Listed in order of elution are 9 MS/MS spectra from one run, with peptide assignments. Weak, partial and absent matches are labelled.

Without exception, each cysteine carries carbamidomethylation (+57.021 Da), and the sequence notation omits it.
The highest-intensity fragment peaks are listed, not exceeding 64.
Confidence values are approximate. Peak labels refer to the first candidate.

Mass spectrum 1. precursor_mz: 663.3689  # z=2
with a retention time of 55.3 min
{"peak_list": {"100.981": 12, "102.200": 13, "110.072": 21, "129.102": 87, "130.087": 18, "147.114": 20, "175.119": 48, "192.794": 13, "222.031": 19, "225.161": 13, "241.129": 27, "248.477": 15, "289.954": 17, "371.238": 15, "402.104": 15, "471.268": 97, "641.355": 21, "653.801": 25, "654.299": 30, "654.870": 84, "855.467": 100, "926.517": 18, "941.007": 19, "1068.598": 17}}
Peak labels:
175.119,y1 +R
471.268,y5
1068.598,y10
371.238,b3 +TRL
855.467,b7
926.517,b8 +A
241.129,b2-17
Top candidate: TRLQLQDAGPAR
ID confidence: 90%
Other possibilities: none close
Formula: C55H96N20O18; Mass error: +1.6 ppm; Backbone bonds with an ion: 5 of 11; Residues whose order the peaks leave open: T1-R2, Q4-D7, G9-A11

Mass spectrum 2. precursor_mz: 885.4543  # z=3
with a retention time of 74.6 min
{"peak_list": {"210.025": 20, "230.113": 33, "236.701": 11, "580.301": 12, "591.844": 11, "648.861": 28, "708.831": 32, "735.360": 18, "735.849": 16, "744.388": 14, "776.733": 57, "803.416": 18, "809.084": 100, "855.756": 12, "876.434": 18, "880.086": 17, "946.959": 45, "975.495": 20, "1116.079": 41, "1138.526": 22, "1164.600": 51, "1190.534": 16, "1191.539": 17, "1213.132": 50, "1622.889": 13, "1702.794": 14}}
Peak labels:
1190.534,y9
946.959,y16^2+
1116.079,y19^2+ +PKL
1164.600,y20^2+ +P
776.733,y20^3+
1213.132,y21^2+ +P
809.084,y21^3+
230.113,b2 +TQ
1191.539,y9 13C
Top candidate: TQPPPKLPVGPSHKLSNNYYCTR
ID confidence: 60%
Other possibilities: none of these (prob. 40%)

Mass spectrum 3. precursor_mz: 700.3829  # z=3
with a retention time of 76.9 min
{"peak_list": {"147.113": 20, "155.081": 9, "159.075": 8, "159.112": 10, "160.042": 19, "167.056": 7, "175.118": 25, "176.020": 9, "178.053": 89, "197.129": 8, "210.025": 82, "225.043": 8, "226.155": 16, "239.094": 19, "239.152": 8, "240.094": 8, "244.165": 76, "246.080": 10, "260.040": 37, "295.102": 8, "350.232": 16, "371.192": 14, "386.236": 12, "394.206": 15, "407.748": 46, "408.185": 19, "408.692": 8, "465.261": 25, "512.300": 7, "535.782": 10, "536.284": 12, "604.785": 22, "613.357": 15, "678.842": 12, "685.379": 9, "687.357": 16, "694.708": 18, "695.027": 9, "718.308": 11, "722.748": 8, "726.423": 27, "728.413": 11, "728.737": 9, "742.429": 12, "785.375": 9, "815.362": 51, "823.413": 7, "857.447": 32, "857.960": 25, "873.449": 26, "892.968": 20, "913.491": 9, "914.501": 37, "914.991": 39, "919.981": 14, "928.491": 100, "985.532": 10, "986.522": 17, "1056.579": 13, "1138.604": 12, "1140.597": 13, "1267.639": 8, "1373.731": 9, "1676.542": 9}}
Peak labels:
147.113,y1 +K
244.165,y2 +P
386.236,y4 +AA
985.532,y9
1056.579,y10 +A
1373.731,y13 +PGY
687.357,y13^2+
726.423,b6
857.447,b15^2+
892.968,b16^2+ +A
928.491,b17^2+ +A
226.155,y2-18
678.842,y13-17^2+
913.491,y17-18^2+
239.152,b2-17
919.981,b17-17^2+
694.708,p-17^3+
Top candidate: VRIQTQPGYANTLRDAAPK
ID confidence: 90%
Other possibilities: none close
Formula: C91H151N29O28; Mass error: -0.7 ppm; Backbone bonds with an ion: 7 of 18; Residues whose order the peaks leave open: V1-Q6, P7-Y9, N11-D15

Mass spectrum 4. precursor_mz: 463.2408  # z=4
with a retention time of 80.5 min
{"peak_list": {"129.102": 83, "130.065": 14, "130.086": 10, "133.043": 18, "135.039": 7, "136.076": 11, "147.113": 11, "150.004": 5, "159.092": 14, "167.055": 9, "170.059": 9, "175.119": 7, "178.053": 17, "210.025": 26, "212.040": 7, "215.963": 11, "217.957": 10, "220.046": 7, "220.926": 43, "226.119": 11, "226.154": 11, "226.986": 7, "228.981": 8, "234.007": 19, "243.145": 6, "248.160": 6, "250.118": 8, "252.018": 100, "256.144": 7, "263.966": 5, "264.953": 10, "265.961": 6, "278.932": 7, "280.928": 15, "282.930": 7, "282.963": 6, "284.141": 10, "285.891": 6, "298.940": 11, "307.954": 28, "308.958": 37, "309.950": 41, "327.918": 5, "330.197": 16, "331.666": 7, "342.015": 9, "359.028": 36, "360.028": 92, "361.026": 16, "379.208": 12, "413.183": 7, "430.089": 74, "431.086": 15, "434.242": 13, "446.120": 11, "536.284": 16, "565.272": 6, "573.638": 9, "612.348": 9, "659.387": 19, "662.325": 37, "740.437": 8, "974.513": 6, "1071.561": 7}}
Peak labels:
147.113,y1 +K
248.160,y2 +T
434.242,y3 +W
659.387,y5 +PK
330.197,y5^2+
974.513,y7 +WE
1071.561,y8 +P
536.284,y8^2+
573.638,y13^3+
129.102,y1-18
130.086,y1-17
136.076,Y immonium
159.092,W immonium
Top candidate: MKNYNKPWEPKWTK
ID confidence: 90%
Other possibilities: none close
Formula: C87H128N22O21S; Mass error: -0.2 ppm; Backbone bonds with an ion: 7 of 13; Residues whose order the peaks leave open: K2-K6, W8-E9, P10-K11

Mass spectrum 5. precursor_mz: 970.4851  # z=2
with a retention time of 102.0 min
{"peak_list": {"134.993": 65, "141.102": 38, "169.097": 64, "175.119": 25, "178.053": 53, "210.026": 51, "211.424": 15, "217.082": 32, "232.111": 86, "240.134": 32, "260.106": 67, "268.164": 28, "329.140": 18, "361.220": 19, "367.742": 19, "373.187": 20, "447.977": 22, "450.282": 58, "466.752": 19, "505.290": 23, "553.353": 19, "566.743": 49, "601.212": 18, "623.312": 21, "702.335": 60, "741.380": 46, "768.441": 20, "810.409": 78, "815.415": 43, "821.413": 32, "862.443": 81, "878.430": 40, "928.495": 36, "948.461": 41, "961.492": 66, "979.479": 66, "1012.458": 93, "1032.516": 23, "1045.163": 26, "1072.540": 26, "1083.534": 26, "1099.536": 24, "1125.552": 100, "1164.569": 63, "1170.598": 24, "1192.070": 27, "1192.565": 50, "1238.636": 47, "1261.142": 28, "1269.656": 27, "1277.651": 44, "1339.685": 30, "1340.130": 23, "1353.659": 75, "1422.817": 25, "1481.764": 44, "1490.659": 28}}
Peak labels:
450.282,y3 +FRK
810.409,y7
1012.458,y9 +SD
1125.552,y10 +I
1238.636,y11 +I
1353.659,y12 +D
1481.764,y13 +K
741.380,y13^2+
862.443,y15^2+ +LE
217.082,b2 +TD
702.335,b6
815.415,b7 +I
928.495,b8 +I
Top candidate: TDLEKDIISDTSGDFRK
ID confidence: 99%
Other possibilities: none close
Formula: C82H134N22O32; Mass error: +1.1 ppm; Backbone bonds with an ion: 8 of 16; Residues whose order the peaks leave open: T1-D2, L3-E4, S9-D10, T11-D14, F15-K17

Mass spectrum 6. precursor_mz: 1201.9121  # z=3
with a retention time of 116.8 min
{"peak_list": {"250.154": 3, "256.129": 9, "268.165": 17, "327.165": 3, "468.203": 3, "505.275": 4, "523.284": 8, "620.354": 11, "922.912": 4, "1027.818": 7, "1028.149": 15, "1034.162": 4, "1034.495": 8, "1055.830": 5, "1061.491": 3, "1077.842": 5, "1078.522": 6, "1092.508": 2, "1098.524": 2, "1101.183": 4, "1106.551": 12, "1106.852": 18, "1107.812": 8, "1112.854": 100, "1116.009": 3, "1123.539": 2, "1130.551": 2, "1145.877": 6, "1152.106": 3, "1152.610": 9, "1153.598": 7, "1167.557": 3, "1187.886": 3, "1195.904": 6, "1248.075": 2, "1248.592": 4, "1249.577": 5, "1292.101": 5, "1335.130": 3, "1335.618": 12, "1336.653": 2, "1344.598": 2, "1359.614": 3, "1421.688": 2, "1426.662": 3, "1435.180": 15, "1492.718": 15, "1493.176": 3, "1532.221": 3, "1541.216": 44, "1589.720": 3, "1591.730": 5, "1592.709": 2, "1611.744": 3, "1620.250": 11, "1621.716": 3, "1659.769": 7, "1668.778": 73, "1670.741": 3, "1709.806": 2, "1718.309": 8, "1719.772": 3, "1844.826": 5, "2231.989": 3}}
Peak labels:
620.354,y5
1106.551,y9
1421.688,y12 +SLD
1492.718,y13 +A
1248.075,y23^2+
1335.130,y25^2+ +SS
1541.216,y29^2+
1591.730,y30^2+ +T
1668.778,y32^2+ +PG
1112.854,y32^3+
1718.309,y33^2+ +V
1145.877,y33^3+
268.165,b3 +APV
523.284,b6 +PGT
1611.744,b17
1249.577,b26^2+
1435.180,b29^2+ +EEL
1620.250,b32^2+ +DRV
1589.720,y14-18
1123.539,y20-18^2+
1167.557,y21-17^2+
1532.221,y29-18^2+
1659.769,y32-18^2+
1709.806,y33-17^2+
250.154,b3-18
505.275,b6-18
1426.662,b29-17^2+
1195.904,p-18^3+
256.129,int. PGT
Top candidate: APVPGTPDSLSSGSSRDVQGTDASLDEELDRVKMS
ID confidence: 90%
Other possibilities: none close
Formula: C147H243N43O60S; Mass error: +3.8 ppm; Backbone bonds with an ion: 13 of 34; Residues whose order the peaks leave open: A1-P2, P4-G5, P7-L10, G13-D17, V18-D22, S24-D26, E27-L29, R31-V32, K33-S35

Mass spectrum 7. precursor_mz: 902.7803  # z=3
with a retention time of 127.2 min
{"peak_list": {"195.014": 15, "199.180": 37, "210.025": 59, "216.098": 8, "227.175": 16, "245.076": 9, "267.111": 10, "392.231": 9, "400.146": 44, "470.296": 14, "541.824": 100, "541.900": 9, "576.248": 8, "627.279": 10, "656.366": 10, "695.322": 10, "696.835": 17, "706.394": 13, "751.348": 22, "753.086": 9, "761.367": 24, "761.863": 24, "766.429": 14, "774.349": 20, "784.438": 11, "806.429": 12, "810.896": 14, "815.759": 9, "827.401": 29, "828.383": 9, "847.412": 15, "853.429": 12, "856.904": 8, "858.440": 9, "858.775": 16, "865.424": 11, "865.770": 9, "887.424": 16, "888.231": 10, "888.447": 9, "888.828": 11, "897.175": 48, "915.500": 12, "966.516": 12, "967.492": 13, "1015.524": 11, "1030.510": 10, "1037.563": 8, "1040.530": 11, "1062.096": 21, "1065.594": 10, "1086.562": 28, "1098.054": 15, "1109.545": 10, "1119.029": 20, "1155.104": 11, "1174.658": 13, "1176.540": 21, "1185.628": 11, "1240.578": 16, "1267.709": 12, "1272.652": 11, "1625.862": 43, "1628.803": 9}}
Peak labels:
400.146,y3 +HED
627.279,y5 +NI
774.349,y6 +F
887.424,y7 +L
1015.524,y8 +K
1086.562,y9 +A
1185.628,y10 +V
1119.029,y19^2+
1176.540,y20^2+ +D
1240.578,y21^2+ +K
227.175,b2 +II
470.296,b4 +KD
656.366,b6 +GE
696.835,b12^2+
761.367,b13^2+ +E
810.896,b14^2+ +V
1040.530,b18^2+
245.076,y2-18
199.180,a2
761.863,b13^2+ 13C
Top candidate: IIKDGEQHEDLNEVAKLFNIHED
ID confidence: 99%
Other possibilities: none close
Formula: C118H184N32O41; Mass error: -3.9 ppm; Backbone bonds with an ion: 12 of 22; Residues whose order the peaks leave open: G5-E6, Q7-N12, N19-I20, H21-D23

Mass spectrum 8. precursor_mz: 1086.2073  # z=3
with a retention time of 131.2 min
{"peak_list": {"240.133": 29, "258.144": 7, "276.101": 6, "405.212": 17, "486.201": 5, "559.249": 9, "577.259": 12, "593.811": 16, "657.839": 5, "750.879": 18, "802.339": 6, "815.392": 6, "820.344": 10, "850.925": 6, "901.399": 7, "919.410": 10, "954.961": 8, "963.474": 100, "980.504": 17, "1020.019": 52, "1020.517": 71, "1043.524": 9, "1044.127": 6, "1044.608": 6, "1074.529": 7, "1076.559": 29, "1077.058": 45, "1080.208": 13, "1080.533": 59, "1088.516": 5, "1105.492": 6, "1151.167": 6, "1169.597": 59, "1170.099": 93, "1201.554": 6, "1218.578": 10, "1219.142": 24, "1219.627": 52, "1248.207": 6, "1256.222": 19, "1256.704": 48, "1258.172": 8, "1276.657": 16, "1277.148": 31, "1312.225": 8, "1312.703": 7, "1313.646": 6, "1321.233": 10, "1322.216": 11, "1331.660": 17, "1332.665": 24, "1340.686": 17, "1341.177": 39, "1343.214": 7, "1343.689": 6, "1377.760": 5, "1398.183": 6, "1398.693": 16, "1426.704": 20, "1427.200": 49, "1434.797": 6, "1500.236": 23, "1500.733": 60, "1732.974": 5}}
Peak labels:
593.811,y11^2+
657.839,y12^2+ +Q
1500.733,y13 +W
750.879,y13^2+
815.392,y14^2+ +E
850.925,y15^2+ +A
963.474,y17^2+ +PQ
1020.019,y18^2+ +L
1076.559,y19^2+ +I
1169.597,y20^2+ +W
1219.142,y21^2+ +V
1276.657,y22^2+ +D
1340.686,y23^2+ +Q
1398.183,y24^2+ +D
1426.704,y25^2+ +G
1500.236,y26^2+ +F
258.144,b2 +EK
405.212,b3 +F
577.259,b5 +GD
820.344,b7 +QD
919.410,b8 +V
1105.492,b9 +W
1218.578,b10 +I
1331.660,b11 +L
954.961,y17-17^2+
240.133,b2-18
559.249,b5-18
802.339,b7-18
901.399,b8-18
1201.554,b10-17
1313.646,b11-18
1080.208,p-18^3+
1080.533,p-17^3+
1020.517,y18^2+ 13C
1077.058,y19^2+ 13C
1170.099,y20^2+ 13C
1277.148,y22^2+ 13C
1332.665,b11 13C
1341.177,y23^2+ 13C
1398.693,y24^2+ 13C
1427.200,y25^2+ 13C
Top candidate: EKFGDQDVWILPQAEWQPGETLRGTAER
ID confidence: 99%
Other possibilities: none close
Formula: C145H218N40O46; Mass error: +1.6 ppm; Backbone bonds with an ion: 15 of 27; Residues whose order the peaks leave open: E1-K2, P12-Q13, P18-R28

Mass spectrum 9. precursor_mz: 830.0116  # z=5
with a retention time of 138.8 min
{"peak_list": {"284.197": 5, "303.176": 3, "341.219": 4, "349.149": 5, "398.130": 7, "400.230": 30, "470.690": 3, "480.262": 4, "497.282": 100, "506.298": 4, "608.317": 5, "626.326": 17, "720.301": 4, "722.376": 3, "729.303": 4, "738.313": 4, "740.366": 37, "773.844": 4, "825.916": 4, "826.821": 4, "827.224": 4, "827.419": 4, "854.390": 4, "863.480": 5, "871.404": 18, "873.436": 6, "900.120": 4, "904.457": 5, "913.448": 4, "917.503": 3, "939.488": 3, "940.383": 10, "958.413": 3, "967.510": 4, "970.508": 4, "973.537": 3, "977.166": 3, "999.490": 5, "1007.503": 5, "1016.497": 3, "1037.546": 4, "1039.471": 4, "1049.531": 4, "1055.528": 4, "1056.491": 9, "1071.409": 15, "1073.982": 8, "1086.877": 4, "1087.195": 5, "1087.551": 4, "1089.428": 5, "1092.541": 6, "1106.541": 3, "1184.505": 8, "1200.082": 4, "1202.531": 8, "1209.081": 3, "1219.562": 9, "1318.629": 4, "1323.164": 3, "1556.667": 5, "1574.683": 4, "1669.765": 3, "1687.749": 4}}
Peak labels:
303.176,y3 +GAR
400.230,y4 +P
497.282,y5 +P
626.326,y6 +E
740.366,y7 +N
871.404,y8 +M
1056.491,y10 +GQ
1219.562,y11 +Y
1318.629,y12 +V
1089.428,b9
1202.531,b10 +I
738.313,b13^2+ +ESG
1574.683,b14 +V
1687.749,b15 +I
1209.081,b22^2+
1092.541,b30^3+
480.262,y5-17
608.317,y6-18
854.390,y8-17
1039.471,y10-17
398.130,b4-18
940.383,b8-18
470.690,b8-18^2+
1071.409,b9-18
1184.505,b10-18
729.303,b13-18^2+
1556.667,b14-18
1669.765,b15-18
1200.082,b22-18^2+
284.197,int. VAL
341.219,int. INL
349.149,int. YGQ
Top candidate: EGNDLYHEMIESGVINLKDATSKVALVYGQMNEPPGAR
ID confidence: 90%
Other possibilities: none close
Formula: C179H285N49O60S2; Mass error: +0.4 ppm; Backbone bonds with an ion: 15 of 37; Residues whose order the peaks leave open: E1-M9, E11-G13, N16-S22, K23-L26, G29-Q30, G36-R38

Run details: The study covers Homo sapiens and Mus musculus. Protease for the digest: trypsin. The data come from Q Exactive.